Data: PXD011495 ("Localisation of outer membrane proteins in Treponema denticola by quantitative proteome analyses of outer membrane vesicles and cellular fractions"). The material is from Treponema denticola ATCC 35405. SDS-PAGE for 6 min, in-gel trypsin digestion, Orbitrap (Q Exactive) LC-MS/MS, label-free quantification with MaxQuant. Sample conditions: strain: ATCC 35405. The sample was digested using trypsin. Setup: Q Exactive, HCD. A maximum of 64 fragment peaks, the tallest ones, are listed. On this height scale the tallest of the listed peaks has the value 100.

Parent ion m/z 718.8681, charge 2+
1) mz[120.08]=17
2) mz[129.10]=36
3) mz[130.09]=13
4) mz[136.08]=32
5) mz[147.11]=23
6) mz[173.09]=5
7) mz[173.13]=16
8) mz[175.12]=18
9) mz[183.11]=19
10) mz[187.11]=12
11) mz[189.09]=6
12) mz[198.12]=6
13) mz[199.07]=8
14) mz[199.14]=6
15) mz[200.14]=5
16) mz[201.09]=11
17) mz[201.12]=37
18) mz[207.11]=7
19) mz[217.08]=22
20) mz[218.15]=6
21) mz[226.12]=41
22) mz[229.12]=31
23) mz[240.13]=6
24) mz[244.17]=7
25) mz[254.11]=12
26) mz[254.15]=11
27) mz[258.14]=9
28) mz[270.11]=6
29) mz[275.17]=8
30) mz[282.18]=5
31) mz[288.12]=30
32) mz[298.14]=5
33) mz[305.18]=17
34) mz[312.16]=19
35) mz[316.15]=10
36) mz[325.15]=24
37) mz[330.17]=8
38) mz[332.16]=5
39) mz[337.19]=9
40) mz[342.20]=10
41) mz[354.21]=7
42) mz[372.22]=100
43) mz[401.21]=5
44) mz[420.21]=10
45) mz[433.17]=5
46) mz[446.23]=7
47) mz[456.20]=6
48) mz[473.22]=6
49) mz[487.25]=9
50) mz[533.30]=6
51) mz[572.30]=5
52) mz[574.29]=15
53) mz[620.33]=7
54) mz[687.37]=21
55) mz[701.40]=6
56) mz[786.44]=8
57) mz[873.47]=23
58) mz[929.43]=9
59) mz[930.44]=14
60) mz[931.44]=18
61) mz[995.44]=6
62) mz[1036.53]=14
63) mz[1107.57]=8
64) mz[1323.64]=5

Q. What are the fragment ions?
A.
147.11 → y1+ +K
275.17 → y2+ +Q
372.22 → y3+ +P
487.25 → y4+ +D
574.29 → y5+ +S
687.37 → y6+ +L
786.44 → y7+ +V
873.47 → y8+ +S
1036.53 → y9+ +Y
1107.57 → y10+ +A
1323.64 → y12+ +SE
201.12 → b2+ +IS
330.17 → b3+ +E
401.21 → b4+ +A
129.10 → y1-H2O+
130.09 → y1-NH3+
258.14 → y2-NH3+
354.21 → y3-H2O+
183.11 → b2-H2O+
312.16 → b3-H2O+
173.13 → a2+
173.09 → EA-CO internal
187.11 → SV internal
189.09 → SE-CO internal
198.12 → PQ-CO internal
199.07 → SE-H2O internal
201.09 → EA internal
217.08 → SE internal
226.12 → PQ internal
270.11 → SEA-H2O internal
288.12 → SEA internal
298.14 → LSD-H2O internal
316.15 → LSD internal
136.08 → immonium Y

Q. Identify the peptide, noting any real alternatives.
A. ISEAYSVLSDPQK (firm)

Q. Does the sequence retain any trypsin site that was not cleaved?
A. Missed sites: 0.